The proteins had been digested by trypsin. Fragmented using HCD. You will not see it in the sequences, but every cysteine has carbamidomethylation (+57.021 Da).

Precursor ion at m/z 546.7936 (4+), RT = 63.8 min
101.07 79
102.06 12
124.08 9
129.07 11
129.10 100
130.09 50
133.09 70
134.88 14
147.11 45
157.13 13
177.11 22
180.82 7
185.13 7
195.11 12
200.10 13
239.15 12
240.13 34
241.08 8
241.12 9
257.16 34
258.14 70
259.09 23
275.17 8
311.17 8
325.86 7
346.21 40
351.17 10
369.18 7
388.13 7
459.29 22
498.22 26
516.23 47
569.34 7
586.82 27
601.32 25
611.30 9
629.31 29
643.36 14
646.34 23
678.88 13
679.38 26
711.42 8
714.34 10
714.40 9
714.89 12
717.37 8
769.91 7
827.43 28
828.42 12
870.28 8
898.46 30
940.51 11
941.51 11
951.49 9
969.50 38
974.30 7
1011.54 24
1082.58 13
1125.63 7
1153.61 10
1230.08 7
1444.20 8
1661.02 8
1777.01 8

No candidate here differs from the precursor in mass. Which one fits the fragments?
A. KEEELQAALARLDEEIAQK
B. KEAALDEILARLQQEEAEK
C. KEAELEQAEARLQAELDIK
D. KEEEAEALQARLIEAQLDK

Result: A, KEEELQAALARLDEEIAQK. In terms of matched b and y ions, the counts are 13 for A, 4 for B, 5 for C and 3 for D.

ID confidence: 0.99
Ions assigned: 101.07 immonium Q | 102.06 immonium E | 129.10 y1-H2O+ | 130.09 y1-NH3+ | 147.11 y1+ | 240.13 b2-H2O+ | 241.12 b2-NH3+ | 257.16 y2-H2O+ | 258.14 b2+ | 275.17 y2+ | 346.21 y3+ | 369.18 b3-H2O+ | 388.13 int(EEE) | 459.29 y4+ | 498.22 b4-H2O+ | 516.23 b4+ | 586.82 y10++ | 601.32 a5+ | 611.30 b5-H2O+ | 629.31 b5+ | 643.36 y11++ | 678.88 y12++ | 714.40 y13++ | 717.37 y6+ | 769.91 y14-NH3++ | 828.42 b7+